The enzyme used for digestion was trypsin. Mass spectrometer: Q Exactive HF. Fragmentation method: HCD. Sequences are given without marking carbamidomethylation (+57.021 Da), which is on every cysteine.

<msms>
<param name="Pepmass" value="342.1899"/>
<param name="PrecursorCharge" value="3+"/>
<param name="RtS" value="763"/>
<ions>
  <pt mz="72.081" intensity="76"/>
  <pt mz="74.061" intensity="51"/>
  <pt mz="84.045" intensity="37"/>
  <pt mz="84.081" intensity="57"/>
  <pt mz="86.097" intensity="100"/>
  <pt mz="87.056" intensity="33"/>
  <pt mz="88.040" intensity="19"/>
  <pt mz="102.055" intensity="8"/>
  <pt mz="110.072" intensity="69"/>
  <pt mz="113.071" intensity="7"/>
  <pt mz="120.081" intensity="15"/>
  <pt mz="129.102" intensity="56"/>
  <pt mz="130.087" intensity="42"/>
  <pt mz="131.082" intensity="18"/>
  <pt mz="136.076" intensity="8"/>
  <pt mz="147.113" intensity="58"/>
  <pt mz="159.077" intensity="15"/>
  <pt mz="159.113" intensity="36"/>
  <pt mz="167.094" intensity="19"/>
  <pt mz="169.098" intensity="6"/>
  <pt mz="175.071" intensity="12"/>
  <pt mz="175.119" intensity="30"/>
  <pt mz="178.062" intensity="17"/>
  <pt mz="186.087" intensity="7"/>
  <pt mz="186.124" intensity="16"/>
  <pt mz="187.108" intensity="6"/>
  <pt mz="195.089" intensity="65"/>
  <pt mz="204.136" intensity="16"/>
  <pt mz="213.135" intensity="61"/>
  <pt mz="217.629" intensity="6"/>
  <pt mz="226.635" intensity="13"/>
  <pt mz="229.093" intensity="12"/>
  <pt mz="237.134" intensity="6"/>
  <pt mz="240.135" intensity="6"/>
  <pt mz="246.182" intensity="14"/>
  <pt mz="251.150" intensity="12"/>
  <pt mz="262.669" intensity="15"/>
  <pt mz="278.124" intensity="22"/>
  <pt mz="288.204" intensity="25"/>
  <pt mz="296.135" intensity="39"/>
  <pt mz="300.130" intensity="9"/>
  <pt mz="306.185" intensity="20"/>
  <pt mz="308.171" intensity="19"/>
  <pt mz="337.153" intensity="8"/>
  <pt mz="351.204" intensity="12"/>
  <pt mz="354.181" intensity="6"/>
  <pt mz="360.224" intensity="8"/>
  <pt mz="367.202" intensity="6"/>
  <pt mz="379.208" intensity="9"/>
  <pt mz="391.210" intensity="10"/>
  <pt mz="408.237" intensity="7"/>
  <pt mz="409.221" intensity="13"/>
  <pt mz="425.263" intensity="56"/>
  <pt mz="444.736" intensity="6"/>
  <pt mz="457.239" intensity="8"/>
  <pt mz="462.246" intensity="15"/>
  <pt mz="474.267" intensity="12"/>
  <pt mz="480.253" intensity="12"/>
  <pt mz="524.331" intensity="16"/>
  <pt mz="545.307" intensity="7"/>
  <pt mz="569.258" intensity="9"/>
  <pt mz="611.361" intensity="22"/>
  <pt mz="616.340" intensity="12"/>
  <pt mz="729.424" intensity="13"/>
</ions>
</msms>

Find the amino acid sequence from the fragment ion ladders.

Neutral mass 1023.548 Da (precursor m/z 342.1899, 3+).

We read the y series from the C-terminus, starting from water plus a proton (19.018):
y1 147.113: +128.095 = K
y2 246.182: +99.069 = V
y3 360.224: +114.042 = N
y4 474.267: +114.043 = N
y5 545.307: +71.040 = A
y6 616.340: +71.033 = A
y7 729.424: +113.084 = L/I
Subtracting the last y ion from MH+: 295.13 = residues left unassigned

b ions in order from the N-terminus, measured from a proton (1.007):
b2 159.077: +158.070 = tentatively A + S, or G + T, order unknown
b3 296.135: +137.058 = H
b4 409.221: +113.086 = L/I
b5 480.253: +71.032 = A

The steps fix <158.070>HLAANNVK, where a mass stands for residues that they leave open. I and L are not distinguished.

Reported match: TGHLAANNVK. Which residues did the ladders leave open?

- TG: calculated 158.069, observed 158.070
Total: 1023.546 Da calculated, 1023.548 Da from the precursor.

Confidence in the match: confident
Fragment annotation: 72.081 (imm(V)) | 74.061 (y1++) | 84.081 (imm(K-NH3)) | 86.097 (imm(L/I)) | 87.056 (imm(N)) | 110.072 (imm(H)) | 129.102 (y1-H2O+) | 130.087 (y1-NH3+) | 131.082 (a2+) | 147.113 (y1+) | 159.077 (b2+) | 167.094 (int. GH-CO) | 186.087 (int. AN) | 195.089 (int. GH) | 229.093 (int. NN) | 246.182 (y2+) | 251.150 (int. HL) | 278.124 (b3-H2O+) | 296.135 (b3+) | 300.130 (int. ANN) | 308.171 (int. GHL) | 360.224 (y3+) | 379.208 (int. GHLA) | 391.210 (b4-H2O+) | 409.221 (b4+) | 457.239 (y4-NH3+) | 462.246 (b5-H2O+) | 474.267 (y4+) | 480.253 (b5+) | 545.307 (y5+) | 616.340 (y6+) | 729.424 (y7+)